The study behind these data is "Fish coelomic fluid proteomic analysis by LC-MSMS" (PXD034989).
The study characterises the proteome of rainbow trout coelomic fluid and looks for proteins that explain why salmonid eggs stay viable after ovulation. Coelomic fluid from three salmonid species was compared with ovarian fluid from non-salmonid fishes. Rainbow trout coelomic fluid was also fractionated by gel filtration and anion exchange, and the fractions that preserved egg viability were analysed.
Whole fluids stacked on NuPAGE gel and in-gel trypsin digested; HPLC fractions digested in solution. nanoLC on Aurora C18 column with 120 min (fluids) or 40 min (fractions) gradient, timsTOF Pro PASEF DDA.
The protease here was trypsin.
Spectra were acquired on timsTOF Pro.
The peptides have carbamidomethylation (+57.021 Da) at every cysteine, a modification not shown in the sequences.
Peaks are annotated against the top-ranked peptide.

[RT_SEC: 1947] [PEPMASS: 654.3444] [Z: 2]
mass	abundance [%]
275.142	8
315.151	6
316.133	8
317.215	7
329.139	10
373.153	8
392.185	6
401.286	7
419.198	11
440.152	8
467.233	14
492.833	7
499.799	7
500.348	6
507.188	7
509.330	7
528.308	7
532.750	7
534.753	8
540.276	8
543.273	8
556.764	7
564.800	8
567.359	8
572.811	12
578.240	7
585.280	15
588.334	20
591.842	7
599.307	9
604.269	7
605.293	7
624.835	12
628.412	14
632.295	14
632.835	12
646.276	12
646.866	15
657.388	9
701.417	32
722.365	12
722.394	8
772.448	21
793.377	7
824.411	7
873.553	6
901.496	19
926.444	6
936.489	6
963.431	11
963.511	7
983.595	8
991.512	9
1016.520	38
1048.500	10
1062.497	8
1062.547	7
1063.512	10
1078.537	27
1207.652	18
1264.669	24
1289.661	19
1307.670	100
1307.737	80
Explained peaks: 588.334 = y6+; 701.417 = y7+; 772.448 = y8+; 901.496 = y9+; 1016.520 = y10+; 572.811 = y11++; 467.233 = b9++; 1048.500 = b10+; 1307.670 = precursor+
Call: YKDEALGVGDIK
Posterior probability: 0.99
Also possible: none close
Mods: none | Theoretical neutral mass: 1306.6769 Da | Error: -2.0 ppm | Explained intensity: 31% | Backbone bonds with an ion: 8 of 11 | Stretches of unproven order: G7-G9, I11-K12